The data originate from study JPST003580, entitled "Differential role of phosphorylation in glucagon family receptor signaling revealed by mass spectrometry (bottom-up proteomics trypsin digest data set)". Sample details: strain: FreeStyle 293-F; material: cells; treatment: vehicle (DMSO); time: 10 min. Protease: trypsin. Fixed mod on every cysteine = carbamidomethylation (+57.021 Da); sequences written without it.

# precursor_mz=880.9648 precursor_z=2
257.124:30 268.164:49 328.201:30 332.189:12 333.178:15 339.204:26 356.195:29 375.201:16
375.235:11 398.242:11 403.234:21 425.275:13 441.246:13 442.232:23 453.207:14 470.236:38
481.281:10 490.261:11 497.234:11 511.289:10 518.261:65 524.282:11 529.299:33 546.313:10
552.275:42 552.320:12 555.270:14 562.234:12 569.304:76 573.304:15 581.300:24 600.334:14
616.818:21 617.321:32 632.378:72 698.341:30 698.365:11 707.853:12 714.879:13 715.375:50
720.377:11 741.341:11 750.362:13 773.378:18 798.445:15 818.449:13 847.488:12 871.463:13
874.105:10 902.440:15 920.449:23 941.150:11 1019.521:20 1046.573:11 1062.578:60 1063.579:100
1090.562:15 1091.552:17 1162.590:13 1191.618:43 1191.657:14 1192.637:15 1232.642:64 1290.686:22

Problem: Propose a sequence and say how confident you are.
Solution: {"AFLADPSAFVAAAPVAAAT": "99%"}

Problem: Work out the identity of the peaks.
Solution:
- 518.261: b5
- 1232.642: b13
- 268.164: int APV
- 529.299: y6
- 339.204: int AAPV
- 920.449: b9
- 403.234: b4
- 1019.521: b10
- 773.378: b8
- 1090.562: b11
- 902.440: b9-H2O
- 333.178: y4
- 573.304: int PSAFVA
- 600.334: y7
- 511.289: y6-H2O